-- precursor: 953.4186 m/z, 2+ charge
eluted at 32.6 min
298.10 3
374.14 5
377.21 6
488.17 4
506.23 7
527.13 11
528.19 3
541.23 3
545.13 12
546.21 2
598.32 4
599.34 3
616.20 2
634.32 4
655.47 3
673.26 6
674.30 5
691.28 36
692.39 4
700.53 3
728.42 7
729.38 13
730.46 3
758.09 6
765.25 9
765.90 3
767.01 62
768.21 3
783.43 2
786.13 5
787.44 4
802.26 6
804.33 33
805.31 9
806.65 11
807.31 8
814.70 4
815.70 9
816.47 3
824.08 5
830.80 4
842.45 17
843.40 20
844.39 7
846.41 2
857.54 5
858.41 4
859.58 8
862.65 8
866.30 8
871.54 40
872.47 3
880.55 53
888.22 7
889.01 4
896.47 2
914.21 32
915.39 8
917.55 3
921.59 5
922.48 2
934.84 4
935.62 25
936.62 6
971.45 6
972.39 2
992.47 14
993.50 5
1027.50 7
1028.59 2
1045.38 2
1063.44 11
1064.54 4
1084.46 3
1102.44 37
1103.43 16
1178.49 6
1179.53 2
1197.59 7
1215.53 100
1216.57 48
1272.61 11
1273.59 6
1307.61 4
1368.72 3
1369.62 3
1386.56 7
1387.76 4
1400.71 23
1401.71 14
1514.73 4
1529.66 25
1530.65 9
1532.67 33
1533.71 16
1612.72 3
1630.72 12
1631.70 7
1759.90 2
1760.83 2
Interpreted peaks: b13 at 1215.53 | y14^2 at 767.01 | b18^2 at 880.55 | b13 iso1 at 1216.57 | b18-H2O^2 at 871.54 | b12 at 1102.44 | y6 at 691.28 | y14 at 1532.67 | y7 at 804.33 | b10 at 914.21 | b16 at 1529.66 | b15 at 1400.71 | b9 at 843.40 | y14 iso1 at 1533.71 | b12 iso1 at 1103.43 | y9 at 992.47 | b15 iso1 at 1401.71 | b17 at 1630.72 | y10 at 1063.44 | b14 at 1272.61 | b16 iso1 at 1530.65 | y7 iso1 at 805.31 | b16^2 at 765.25 | y17^2 at 859.58 | b10 iso1 at 915.39 | b17 iso1 at 1631.70 | b8 at 728.42 | b13-H2O at 1197.59 | b9 iso1 at 844.39 | y4 at 506.23 | y11 at 1178.49 | y6-H2O at 673.26 | y3 at 377.21 | b11 at 971.45 | b14 iso1 at 1273.59 | y9 iso1 at 993.50 | b5 at 374.14 | y6 iso1 at 692.39 | y12 at 1307.61 | y14-H2O at 1514.73 | y10 iso1 at 1064.54 | y4-H2O at 488.17 | y5 at 634.32 | b12-H2O at 1084.46 | b17-H2O at 1612.72 | y5-H2O at 616.20 | y11 iso1 at 1179.53 | b11 iso1 at 972.39 | y10-H2O at 1045.38 | b10-H2O at 896.47
Call: MGGGAPKEDAGMIGQETEQ
Certainty: confident
PTMs: none
Calculated monoisotopic mass: 1904.8244 Da
Error: -0.9 ppm
Intensity explained: 74%
Cleavages seen: 14 of 18
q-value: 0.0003
Order taken from the database: M1-G2, G3-A5, P6-K7

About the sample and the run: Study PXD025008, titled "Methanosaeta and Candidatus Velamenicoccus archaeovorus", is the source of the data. Experimental condition: run type: fraction series; organism: Methanosaeta and Candidatus Velamenicoccus archaeovorus (enrichment culture); material: cells; medium: methanogenic medium with limonene as carbon source; fraction: gel slice 10. The digestion used trypsin. Acquisition: CID on LTQ Orbitrap Velos. Fragments were measured at unit resolution, so match them within 0.5 m/z.